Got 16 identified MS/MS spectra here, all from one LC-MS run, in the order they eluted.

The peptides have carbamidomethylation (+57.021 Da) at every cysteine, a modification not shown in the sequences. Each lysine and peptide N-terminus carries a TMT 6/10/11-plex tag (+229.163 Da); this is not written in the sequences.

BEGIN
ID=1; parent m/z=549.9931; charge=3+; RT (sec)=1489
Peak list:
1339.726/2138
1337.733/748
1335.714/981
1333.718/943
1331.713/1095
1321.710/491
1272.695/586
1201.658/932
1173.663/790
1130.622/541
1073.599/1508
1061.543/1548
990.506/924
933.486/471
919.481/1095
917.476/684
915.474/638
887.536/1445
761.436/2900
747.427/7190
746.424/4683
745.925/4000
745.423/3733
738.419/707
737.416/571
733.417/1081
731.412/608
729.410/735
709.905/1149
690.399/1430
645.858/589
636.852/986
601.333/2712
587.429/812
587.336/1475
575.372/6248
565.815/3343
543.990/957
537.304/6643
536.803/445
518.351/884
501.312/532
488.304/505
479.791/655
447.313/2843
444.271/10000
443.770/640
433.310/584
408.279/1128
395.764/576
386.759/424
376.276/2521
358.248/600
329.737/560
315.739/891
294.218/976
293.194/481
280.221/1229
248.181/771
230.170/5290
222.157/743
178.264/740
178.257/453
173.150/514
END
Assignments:
376.276 → y1
447.313 → y2
518.351 → y3
575.372 → y4
690.399 → y5
761.436 → y6
933.486 → y8
990.506 → y9
1061.543 → y10
587.429 → b1
294.218 → b1^2+
329.737 → b2^2+
358.248 → b3^2+
386.759 → b4^2+
887.536 → b5
444.271 → b5^2+
479.791 → b6^2+
1073.599 → b7
537.304 → b7^2+
1130.622 → b8
565.815 → b8^2+
1201.658 → b9
601.333 → b9^2+
1272.695 → b10
636.852 → b10^2+
915.474 → y8-H2O
1173.663 → a9
543.990 → parent-H2O^3+
230.170 → tag ion
Assignment: KAGGDADGAAK (prob. 0.99)
Precursor neutral mass: 1646.957 Da

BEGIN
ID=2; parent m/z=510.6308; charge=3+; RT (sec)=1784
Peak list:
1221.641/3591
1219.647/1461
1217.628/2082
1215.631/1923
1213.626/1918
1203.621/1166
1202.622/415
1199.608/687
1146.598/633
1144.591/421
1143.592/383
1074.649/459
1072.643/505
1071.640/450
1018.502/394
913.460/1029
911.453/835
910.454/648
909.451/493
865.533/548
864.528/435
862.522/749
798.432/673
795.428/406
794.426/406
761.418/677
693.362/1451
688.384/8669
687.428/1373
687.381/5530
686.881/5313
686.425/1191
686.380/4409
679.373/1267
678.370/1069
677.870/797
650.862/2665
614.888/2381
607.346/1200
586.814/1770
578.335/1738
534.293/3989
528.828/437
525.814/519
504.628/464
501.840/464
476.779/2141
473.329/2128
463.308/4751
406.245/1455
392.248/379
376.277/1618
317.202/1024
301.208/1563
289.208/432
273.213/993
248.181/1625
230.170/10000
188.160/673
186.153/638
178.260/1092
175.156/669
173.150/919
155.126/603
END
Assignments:
376.277 → y1
463.308 → y2
578.335 → y3
693.362 → y4
525.814 → y5^2+
607.346 → y6^2+
317.202 → b1
476.779 → b4^2+
534.293 → b5^2+
289.208 → a1
504.628 → parent-H2O^3+
230.170 → tag ion
Assignment: SYKDDSK (prob. 0.99)
Precursor neutral mass: 1528.871 Da

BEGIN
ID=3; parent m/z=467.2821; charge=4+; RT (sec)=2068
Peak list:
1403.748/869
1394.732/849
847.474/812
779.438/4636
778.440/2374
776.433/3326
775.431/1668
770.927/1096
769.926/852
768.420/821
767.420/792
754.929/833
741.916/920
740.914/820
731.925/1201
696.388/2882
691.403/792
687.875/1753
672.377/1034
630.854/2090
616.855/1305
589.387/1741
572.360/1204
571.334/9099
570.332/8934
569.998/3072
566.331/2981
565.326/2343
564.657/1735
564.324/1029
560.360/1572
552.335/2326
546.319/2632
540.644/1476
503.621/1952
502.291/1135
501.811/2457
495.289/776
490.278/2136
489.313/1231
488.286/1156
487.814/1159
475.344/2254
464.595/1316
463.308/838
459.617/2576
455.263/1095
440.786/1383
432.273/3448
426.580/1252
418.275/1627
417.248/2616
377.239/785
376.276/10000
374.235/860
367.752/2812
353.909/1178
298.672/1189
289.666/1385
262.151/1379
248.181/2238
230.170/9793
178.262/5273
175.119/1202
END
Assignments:
376.276 → y1
475.344 → y2
589.387 → y3
847.474 → y5
502.291 → y6^2+
377.239 → b1
367.752 → b2^2+
432.273 → b3^2+
426.580 → b6^3+
696.388 → b7^2+
464.595 → b7^3+
572.360 → y3-NH3
501.811 → b4-NH3^2+
566.331 → b5-NH3^2+
630.854 → b6-NH3^2+
687.875 → b7-NH3^2+
230.170 → tag ion
Assignment: FKEREENVK (prob. 0.99)
Precursor neutral mass: 1865.099 Da

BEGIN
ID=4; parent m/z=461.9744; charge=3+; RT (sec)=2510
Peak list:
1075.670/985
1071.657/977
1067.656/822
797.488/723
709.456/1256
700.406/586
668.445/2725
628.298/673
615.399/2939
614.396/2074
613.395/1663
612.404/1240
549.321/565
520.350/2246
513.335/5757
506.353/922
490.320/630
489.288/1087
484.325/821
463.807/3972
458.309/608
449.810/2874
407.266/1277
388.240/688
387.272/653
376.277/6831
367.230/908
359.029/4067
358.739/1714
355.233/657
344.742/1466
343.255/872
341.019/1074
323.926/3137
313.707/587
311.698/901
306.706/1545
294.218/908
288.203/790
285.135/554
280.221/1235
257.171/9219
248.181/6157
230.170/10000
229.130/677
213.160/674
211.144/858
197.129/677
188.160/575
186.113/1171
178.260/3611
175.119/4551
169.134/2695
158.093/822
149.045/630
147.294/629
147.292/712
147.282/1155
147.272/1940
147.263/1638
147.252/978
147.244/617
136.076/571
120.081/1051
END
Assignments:
175.119 → y1
458.309 → y4
668.445 → y6
797.488 → y7
294.218 → b1^2+
358.739 → b2^2+
407.266 → b3^2+
463.807 → b4^2+
520.350 → b5^2+
158.093 → y1-NH3
229.130 → y2-NH3
230.170 → tag ion
Assignment: KEPLIVAR (prob. 0.99)
Precursor neutral mass: 1382.901 Da

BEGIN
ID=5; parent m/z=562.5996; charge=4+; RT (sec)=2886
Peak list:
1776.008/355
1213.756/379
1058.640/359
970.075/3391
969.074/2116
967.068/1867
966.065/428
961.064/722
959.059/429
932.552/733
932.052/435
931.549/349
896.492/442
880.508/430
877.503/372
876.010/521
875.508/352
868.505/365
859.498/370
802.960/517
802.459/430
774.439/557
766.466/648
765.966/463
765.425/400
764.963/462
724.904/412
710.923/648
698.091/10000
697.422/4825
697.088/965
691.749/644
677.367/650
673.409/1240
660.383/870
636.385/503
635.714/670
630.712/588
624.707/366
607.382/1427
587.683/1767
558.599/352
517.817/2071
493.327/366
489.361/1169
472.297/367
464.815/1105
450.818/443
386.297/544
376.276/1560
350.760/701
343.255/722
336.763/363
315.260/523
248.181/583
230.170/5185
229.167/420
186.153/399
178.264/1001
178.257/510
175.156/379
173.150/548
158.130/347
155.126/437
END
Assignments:
376.276 → y1
677.367 → y4
517.817 → y5^2+
660.383 → y8^2+
724.904 → y9^2+
774.439 → y10^2+
635.714 → y11^3+
343.255 → b1
350.760 → b2^2+
464.815 → b4^2+
493.327 → b5^2+
1213.756 → b7
607.382 → b7^2+
624.707 → b11^3+
315.260 → a1
230.170 → tag ion
Assignment: LKVEGLDKDGEK (prob. 0.99)
Precursor neutral mass: 2246.369 Da

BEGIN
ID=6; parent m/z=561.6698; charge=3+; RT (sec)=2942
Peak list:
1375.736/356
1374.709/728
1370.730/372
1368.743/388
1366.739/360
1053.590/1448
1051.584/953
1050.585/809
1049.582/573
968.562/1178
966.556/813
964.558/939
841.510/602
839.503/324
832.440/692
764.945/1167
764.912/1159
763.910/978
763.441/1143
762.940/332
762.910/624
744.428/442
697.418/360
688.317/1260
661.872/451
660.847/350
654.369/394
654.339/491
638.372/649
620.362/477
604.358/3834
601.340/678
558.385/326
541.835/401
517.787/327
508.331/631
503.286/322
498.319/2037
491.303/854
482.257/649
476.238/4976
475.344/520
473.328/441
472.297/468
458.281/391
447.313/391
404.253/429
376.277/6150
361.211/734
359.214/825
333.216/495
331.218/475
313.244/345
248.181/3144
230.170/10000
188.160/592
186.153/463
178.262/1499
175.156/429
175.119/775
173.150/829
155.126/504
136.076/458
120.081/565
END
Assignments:
376.277 → y1
491.303 → y2
541.835 → y5^2+
359.214 → b1
472.297 → b2
601.340 → b3
654.369 → b7^2+
331.218 → a1
120.081 → F immonium
230.170 → tag ion
Assignment: ELEFSKDK (prob. 0.95)
Precursor neutral mass: 1681.988 Da

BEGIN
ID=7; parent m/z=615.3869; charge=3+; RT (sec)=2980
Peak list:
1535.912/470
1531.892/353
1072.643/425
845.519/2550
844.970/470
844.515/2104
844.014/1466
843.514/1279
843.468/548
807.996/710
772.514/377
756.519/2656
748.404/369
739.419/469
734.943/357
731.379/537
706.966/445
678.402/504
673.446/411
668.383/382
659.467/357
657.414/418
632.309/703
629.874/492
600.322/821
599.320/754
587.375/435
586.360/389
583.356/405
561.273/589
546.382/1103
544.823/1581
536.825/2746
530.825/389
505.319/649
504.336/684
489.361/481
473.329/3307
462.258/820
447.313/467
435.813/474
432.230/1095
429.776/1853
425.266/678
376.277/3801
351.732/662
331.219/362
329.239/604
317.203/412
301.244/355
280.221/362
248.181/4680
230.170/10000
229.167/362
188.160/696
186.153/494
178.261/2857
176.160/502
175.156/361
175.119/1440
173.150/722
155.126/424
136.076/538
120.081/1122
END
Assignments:
376.277 → y1
489.361 → y2
546.382 → y3
659.467 → y4
756.519 → y5
706.966 → y9^2+
317.203 → b1
432.230 → b2
561.273 → b3
632.309 → b4
731.379 → b5
544.823 → b6^2+
678.402 → b9^2+
734.943 → b10^2+
657.414 → internal EAVK
230.170 → tag ion
Assignment: SDEAVKPLGIK (prob. 0.99)
Precursor neutral mass: 1843.139 Da

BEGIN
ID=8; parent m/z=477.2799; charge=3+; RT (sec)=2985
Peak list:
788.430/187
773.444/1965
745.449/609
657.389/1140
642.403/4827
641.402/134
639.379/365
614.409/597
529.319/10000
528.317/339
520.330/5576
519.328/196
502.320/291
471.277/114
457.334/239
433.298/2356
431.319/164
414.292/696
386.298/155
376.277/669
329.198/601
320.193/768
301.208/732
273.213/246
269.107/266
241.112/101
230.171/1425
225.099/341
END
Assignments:
376.277 → y1
433.298 → y2
520.330 → y3
657.389 → y4
329.198 → y4^2+
788.430 → y5
301.208 → b1
414.292 → b2
529.319 → b3
642.403 → b4
773.444 → b5
502.320 → y3-H2O
639.379 → y4-H2O
320.193 → y4-H2O^2+
273.213 → a1
386.298 → a2
614.409 → a4
745.449 → a5
471.277 → parent-H2O^3+
225.099 → internal HS
241.112 → internal MH-CO
269.107 → internal MH
230.171 → tag ion
Assignment: ALDLMHSGK (prob. 0.99)
Protein's organism: Cricetulus griseus; Precursor neutral mass: 1428.818 Da

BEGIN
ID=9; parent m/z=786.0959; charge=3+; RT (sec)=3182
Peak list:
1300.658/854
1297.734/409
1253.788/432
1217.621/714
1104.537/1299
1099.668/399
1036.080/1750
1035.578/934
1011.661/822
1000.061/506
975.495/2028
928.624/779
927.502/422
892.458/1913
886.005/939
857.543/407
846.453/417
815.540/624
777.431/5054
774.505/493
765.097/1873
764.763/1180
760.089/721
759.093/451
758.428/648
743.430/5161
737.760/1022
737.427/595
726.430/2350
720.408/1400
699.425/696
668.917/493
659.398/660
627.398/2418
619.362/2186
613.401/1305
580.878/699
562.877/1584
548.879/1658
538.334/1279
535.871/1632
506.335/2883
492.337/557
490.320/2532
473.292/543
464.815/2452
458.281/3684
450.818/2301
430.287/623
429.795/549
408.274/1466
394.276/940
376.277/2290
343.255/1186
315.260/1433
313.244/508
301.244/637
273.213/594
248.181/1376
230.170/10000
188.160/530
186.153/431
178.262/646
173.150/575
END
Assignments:
376.277 → y1
490.320 → y2
619.362 → y3
720.408 → y4
777.431 → y5
892.458 → y6
343.255 → b1
458.281 → b2
815.540 → b3
408.274 → b3^2+
928.624 → b4
464.815 → b4^2+
538.334 → b5^2+
659.398 → b7^2+
473.292 → y2-NH3
975.495 → y7-CH4SO
1104.537 → y8-CH4SO
1217.621 → y9-CH4SO
1011.661 → b5-CH4SO
1253.788 → b7-CH4SO
315.260 → a1
430.287 → a2
764.763 → parent-CH4SO^3+
230.170 → tag ion
765.097 → parent-CH4SO^3+ 13C
Assignment: IDKLM(+15.99)IEM(+15.99)DGTENK (prob. 0.99)
Precursor neutral mass: 2355.266 Da

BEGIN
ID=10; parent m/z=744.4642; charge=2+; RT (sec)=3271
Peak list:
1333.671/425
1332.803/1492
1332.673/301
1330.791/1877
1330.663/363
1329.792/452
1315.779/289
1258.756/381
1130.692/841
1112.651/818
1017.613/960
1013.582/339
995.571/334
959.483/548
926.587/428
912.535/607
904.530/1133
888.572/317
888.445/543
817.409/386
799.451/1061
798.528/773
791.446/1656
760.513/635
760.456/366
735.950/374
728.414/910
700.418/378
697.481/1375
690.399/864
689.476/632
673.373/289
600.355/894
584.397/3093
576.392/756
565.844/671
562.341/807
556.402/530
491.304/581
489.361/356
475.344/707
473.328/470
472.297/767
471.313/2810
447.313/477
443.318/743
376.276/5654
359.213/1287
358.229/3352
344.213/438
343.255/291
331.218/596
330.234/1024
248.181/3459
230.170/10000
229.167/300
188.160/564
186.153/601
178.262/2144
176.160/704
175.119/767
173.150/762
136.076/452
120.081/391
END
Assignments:
376.276 → y1
491.304 → y2
562.341 → y3
690.399 → y4
791.446 → y5
904.530 → y6
1017.613 → y7
1130.692 → y8
358.229 → b1
471.313 → b2
584.397 → b3
697.481 → b4
798.528 → b5
926.587 → b6
1112.651 → b8
673.373 → y4-NH3
330.234 → a1
443.318 → a2
556.402 → a3
735.950 → parent-NH3^2+
230.170 → tag ion
Assignment: QLLLTQADK (prob. 0.99)
Precursor neutral mass: 1486.914 Da

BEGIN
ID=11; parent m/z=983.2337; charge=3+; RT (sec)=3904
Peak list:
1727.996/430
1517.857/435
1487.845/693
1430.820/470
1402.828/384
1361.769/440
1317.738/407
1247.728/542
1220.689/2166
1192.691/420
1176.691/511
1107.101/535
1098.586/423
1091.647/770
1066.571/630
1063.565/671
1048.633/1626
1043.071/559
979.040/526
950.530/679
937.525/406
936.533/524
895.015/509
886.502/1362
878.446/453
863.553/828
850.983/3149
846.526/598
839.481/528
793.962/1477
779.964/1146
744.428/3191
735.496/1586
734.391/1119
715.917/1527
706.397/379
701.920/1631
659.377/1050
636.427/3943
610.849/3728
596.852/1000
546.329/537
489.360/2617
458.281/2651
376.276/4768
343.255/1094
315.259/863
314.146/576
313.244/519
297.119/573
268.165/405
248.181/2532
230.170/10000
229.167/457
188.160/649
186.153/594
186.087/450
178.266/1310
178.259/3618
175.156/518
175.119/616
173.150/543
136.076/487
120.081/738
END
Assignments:
376.276 → y1
489.360 → y2
636.427 → y3
735.496 → y4
863.553 → y5
1048.633 → y7
1176.691 → y8
1247.728 → y9
1361.769 → y10
1517.857 → y12
1727.996 → y14
343.255 → b1
458.281 → b2
734.391 → b4
1091.647 → b5
546.329 → b5^2+
1220.689 → b6
610.849 → b6^2+
1317.738 → b7
659.377 → b7^2+
1430.820 → b8
715.917 → b8^2+
1487.845 → b9
744.428 → b9^2+
793.962 → b10^2+
850.983 → b11^2+
886.502 → b12^2+
950.530 → b13^2+
979.040 → b14^2+
1043.071 → b15^2+
1107.101 → b16^2+
846.526 → y5-NH3
1098.586 → b16-NH3^2+
315.259 → a1
706.397 → a4
1192.691 → a6
1402.828 → a8
186.087 → internal NA
268.165 → internal PLG
314.146 → internal NAQ
120.081 → F immonium
230.170 → tag ion
Assignment: IDFEKEPLGVNAQGQQVFLK (prob. 0.99)
Precursor neutral mass: 2946.679 Da

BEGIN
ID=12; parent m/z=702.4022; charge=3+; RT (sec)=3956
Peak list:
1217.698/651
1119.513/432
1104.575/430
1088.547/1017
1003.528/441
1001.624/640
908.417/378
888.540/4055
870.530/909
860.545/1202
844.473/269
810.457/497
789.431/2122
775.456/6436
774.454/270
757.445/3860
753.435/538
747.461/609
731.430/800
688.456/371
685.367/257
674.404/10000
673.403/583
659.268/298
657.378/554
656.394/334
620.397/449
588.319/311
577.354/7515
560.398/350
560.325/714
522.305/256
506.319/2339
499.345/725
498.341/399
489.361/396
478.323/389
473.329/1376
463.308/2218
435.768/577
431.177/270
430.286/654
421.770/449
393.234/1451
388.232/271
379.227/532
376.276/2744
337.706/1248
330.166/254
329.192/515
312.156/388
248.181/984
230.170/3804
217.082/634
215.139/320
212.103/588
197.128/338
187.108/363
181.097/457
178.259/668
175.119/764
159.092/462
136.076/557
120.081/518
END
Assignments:
376.276 → y1
463.308 → y2
337.706 → y4^2+
789.431 → y5
1003.528 → y7
1104.575 → y8
393.234 → b1
506.319 → b2
577.354 → b3
674.404 → b4
775.456 → b5
888.540 → b6
1001.624 → b7
1217.698 → b9
560.325 → y3-NH3
657.378 → y4-NH3
329.192 → y4-NH3^2+
656.394 → b4-H2O
757.445 → b5-H2O
870.530 → b6-H2O
478.323 → a2
747.461 → a5
860.545 → a6
197.128 → internal TI-H2O
212.103 → internal PN
215.139 → internal TI
217.082 → internal TD
312.156 → internal VDP
330.166 → internal LTD
431.177 → internal TDVD
136.076 → Y immonium
230.170 → tag ion
Assignment: YIAPTILTDVDPNSK (prob. 0.99)
Precursor neutral mass: 2104.185 Da
Further peaks fit a co-eluting peptide: VTPPEGYDVVTVFPK (3+), giving b2 430.286, y2 473.329, y3 620.397, b5 753.435, b6 810.457, b8 1088.547

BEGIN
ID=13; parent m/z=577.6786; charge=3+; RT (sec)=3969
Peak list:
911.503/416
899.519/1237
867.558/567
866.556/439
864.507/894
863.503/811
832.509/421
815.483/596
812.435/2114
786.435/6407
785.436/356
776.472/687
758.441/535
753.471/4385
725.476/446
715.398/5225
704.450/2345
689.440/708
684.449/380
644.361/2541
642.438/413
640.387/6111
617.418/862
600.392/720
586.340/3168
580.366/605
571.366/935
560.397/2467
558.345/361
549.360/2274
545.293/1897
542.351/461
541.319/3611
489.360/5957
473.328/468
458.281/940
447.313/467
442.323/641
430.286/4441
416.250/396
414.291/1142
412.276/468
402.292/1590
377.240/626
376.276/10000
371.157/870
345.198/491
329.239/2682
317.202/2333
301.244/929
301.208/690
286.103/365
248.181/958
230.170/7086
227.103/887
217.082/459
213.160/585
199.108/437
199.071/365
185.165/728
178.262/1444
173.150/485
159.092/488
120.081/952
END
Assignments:
376.276 → y1
489.360 → y2
617.418 → y3
704.450 → y4
832.509 → y5
416.250 → b1
545.293 → b2
644.361 → b3
715.398 → b4
786.435 → b5
899.519 → b6
600.392 → y3-NH3
815.483 → y5-NH3
758.441 → a5
159.092 → W immonium
230.170 → tag ion
Assignment: WEVAALQSQLK (prob. 0.99)
Protein's organism: Cricetulus griseus; Precursor neutral mass: 1730.014 Da

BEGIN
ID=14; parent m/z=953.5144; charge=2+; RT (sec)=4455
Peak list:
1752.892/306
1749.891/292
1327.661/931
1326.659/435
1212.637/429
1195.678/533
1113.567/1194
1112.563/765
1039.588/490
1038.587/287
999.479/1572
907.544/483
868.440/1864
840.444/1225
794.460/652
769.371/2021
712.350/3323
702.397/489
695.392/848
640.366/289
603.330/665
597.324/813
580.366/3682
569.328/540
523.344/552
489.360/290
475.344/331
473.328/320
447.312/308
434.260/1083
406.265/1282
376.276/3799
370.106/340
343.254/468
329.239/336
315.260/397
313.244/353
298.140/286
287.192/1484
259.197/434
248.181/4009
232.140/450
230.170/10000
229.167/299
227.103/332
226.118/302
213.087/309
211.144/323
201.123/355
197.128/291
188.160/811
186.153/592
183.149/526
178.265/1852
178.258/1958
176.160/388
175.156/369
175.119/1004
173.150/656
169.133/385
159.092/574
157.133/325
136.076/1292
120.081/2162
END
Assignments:
376.276 → y1
523.344 → y2
580.366 → y3
695.392 → y4
794.460 → y5
907.544 → y6
1038.587 → y7
569.328 → y8^2+
287.192 → b1
434.260 → b2
597.324 → b3
712.350 → b4
769.371 → b5
868.440 → b6
999.479 → b7
1112.563 → b8
1326.659 → b10
259.197 → a1
406.265 → a2
840.444 → a6
120.081 → F immonium
136.076 → Y immonium
230.170 → tag ion
Assignment: GFYDGVMLVDGFK (prob. 0.99)
Precursor neutral mass: 1905.014 Da

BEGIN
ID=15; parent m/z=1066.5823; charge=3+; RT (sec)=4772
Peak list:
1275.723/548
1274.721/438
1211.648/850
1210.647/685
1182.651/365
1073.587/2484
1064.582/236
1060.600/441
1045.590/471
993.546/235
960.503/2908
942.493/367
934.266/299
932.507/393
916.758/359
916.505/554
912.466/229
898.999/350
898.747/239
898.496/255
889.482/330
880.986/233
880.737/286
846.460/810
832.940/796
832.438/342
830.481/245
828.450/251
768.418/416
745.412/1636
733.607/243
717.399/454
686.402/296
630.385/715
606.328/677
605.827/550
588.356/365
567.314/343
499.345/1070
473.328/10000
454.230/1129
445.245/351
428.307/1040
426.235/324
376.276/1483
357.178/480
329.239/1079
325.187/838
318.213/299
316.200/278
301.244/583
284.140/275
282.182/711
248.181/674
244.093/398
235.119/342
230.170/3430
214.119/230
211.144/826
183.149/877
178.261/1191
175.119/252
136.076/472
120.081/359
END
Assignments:
376.276 → y1
473.328 → y2
588.356 → y3
717.399 → y4
830.481 → y5
993.546 → y6
1064.582 → y7
1274.721 → y9
889.482 → y13^2+
329.239 → b1
428.307 → b2
499.345 → b3
630.385 → b4
745.412 → b5
846.460 → b6
960.503 → b7
1073.587 → b8
1210.647 → b9
605.827 → b9^2+
832.438 → b13^2+
828.450 → b6-H2O
942.493 → b7-H2O
301.244 → a1
932.507 → a7
1045.590 → a8
1182.651 → a9
183.149 → internal PL-CO
211.144 → internal PL
235.119 → internal HP
244.093 → internal NE
282.182 → internal PLA
325.187 → internal PLN
357.178 → internal LNE
445.245 → internal PLAY
454.230 → internal PLNE
567.314 → internal PLNEL
120.081 → F immonium
136.076 → Y immonium
230.170 → tag ion
606.328 → b9^2+ 13C
1211.648 → b9 13C
1275.723 → y9 13C
Assignment: VVAMDTNLHPLNELFPLAYIEDPK (prob. 0.99)
Protein's organism: Cricetulus griseus; Precursor neutral mass: 3196.725 Da

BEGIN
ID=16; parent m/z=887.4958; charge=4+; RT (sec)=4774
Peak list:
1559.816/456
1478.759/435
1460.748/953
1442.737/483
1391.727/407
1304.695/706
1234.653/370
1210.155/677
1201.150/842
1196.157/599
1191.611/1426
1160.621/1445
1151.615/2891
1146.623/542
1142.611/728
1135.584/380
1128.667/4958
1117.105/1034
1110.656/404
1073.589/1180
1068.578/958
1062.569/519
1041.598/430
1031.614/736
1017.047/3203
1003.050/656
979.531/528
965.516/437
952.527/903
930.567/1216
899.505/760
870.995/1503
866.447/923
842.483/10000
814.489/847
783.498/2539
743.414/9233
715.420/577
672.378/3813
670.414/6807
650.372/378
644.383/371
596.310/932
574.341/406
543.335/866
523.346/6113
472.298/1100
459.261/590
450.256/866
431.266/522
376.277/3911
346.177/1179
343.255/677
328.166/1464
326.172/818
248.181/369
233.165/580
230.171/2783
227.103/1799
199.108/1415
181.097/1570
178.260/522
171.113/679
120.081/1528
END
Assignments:
376.277 → y1
523.346 → y2
670.414 → y3
783.498 → y4
930.567 → y5
1031.614 → y6
1128.667 → y7
343.255 → b1
472.298 → b2
543.335 → b3
672.378 → b4
743.414 → b5
842.483 → b6
1068.578 → b8
870.995 → b12^2+
952.527 → b13^2+
1017.047 → b14^2+
1073.589 → b15^2+
1117.105 → b16^2+
1160.621 → b17^2+
1210.155 → b18^2+
1110.656 → y7-H2O
1151.615 → b17-H2O^2+
1201.150 → b18-H2O^2+
644.383 → a4
715.420 → a5
814.489 → a6
171.113 → internal AV
181.097 → internal PT-H2O
199.108 → internal PT
227.103 → internal PE
326.172 → internal VPE
328.166 → internal PTF-H2O
346.177 → internal PTF
459.261 → internal PTFL
574.341 → internal SEK
650.372 → internal EKY
899.505 → internal PEVSEK
120.081 → F immonium
230.171 → tag ion
Assignment: LEAEAVPEVSEKYEISSVPTFLFFK (prob. 0.99)
Precursor neutral mass: 3545.954 Da

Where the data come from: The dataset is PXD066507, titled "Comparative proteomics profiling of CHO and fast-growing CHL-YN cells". Sample organism: Cricetulus griseus. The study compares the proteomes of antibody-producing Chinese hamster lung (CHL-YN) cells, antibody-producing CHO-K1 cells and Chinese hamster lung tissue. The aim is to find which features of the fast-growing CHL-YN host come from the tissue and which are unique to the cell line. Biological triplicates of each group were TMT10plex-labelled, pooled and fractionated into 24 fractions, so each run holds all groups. Conditions of this sample: tmt channels: CHO-K1-IgG cells, CHL-YN-IgG cells, lung tissue (triplicates); fraction: 12. The protein sample was treated with trypsin for digestion. Which instrument and fragmentation? Orbitrap Fusion Lumos and HCD.